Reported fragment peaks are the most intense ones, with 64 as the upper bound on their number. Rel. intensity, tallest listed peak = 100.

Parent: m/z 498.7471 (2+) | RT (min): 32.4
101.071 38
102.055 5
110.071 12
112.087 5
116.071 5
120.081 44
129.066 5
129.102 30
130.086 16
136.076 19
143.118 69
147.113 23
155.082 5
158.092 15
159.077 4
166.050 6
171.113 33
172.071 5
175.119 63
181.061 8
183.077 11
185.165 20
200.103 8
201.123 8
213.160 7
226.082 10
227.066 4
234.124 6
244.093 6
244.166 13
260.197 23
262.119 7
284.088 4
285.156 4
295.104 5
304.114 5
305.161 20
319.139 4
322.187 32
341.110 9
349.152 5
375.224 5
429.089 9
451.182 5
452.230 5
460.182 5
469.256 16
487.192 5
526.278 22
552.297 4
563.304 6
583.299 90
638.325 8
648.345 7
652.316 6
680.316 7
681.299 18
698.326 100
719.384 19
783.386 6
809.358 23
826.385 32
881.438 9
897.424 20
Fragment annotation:
mz,ion
101.071,imm(Q)
112.087,imm(R-NH3)
120.081,imm(F)
143.118,a2
158.092,y1-NH3
171.113,b2
175.119,y1
200.103,int(AQ)
244.093,int(QN(deam))
262.119,int(GGF)
305.161,y2-NH3
322.187,y2
452.230,y3-NH3
469.256,y3
526.278,y4
583.299,y5
681.299,y6-NH3
698.326,y6
809.358,y7-NH3
826.385,y7
897.424,y8
Top candidate: VAQN(deam)GGFFR
Confidence: 0.99
Modified residues: deamidation on N4
Chemical formula: C45H65N13O13
Monoisotopic mass: 995.4825 Da
Explained intensity: 64%
Backbone bonds with an ion: 8 of 8
Species: Homo sapiens

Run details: Taxonomy: Homo sapiens. Recorded for this sample: clinical group: histologically normal; time: adult; material: monocytes; extract: SDS-PAGE gel protein fractionation; method: gel fractionation, LTQ Orbitrap Velos; fraction: 31. The sample was digested using trypsin. Fragment ions were generated by HCD.